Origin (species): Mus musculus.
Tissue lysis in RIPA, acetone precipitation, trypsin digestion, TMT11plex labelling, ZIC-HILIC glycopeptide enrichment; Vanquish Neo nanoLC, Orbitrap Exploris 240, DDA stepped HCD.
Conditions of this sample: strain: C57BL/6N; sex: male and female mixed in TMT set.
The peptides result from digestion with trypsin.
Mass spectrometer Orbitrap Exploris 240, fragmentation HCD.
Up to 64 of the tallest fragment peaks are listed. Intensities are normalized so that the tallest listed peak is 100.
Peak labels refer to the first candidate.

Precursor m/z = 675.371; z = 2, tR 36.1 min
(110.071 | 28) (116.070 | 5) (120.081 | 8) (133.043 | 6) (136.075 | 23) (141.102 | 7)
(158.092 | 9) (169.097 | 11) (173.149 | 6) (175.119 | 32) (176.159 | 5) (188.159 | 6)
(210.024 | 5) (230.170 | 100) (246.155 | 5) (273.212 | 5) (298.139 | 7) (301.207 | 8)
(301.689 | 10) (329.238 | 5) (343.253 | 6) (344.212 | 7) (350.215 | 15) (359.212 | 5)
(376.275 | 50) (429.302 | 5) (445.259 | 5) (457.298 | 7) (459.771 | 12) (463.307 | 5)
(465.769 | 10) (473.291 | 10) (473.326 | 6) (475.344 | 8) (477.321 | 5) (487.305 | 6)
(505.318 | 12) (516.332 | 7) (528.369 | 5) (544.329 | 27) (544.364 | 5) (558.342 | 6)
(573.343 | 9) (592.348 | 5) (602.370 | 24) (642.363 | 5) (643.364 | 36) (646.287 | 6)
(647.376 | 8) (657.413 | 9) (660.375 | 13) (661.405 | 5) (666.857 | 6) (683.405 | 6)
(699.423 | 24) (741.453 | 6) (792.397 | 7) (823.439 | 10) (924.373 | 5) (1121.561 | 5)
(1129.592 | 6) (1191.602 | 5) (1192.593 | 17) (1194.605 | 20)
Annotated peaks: 175.119 y1 +R | 246.155 y2 +A | 343.253 b1 +(+229.16)-I | 544.329 b3 +SN | 657.413 b4 +I | 158.092 y1-NH3 | 516.332 a3 | 666.857 prec-NH3(2+) | 120.081 immonium F | 230.170 whole tag
First choice: (+229.16)-ISNINFEGAR [weak, 40%]; or K(+229.16)DAFADAVQR [very weak, 15%]; or other [weak, 45%]
Different peptides fit this precursor.
Measured neutral mass: 1348.727 Da